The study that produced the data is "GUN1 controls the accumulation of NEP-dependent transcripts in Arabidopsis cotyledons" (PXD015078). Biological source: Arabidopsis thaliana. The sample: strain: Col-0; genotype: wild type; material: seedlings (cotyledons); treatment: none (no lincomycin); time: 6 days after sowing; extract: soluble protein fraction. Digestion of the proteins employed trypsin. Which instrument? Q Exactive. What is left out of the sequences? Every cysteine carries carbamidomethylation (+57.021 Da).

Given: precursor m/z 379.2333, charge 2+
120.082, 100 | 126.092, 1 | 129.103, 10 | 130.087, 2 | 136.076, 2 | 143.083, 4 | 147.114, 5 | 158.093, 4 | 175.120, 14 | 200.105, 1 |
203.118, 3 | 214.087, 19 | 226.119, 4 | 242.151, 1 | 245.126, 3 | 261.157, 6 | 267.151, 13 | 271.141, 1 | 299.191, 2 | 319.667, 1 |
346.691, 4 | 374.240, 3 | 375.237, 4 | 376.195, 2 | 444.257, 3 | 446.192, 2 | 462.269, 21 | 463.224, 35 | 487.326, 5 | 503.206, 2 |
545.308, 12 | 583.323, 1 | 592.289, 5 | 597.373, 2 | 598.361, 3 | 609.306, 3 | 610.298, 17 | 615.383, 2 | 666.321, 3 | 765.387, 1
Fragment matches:
- y1+, 147.114
- y2+, 261.157
- y3+, 374.240
- y4+, 487.326
- y5+, 615.383
- b2+, 143.083
- b3+, 271.141
- y1-H2O+, 129.103
- y1-NH3+, 130.087
- y5-NH3+, 598.361
Peptide: AAQLLNK
Confidence: 90%
Mods: none
Elemental formula: C33H60N10O10
Theoretical neutral mass: 756.4494 Da
Precursor mass error: +3.5 ppm
Observed mass: 756.452 Da
Order not fixed by the main ion series: none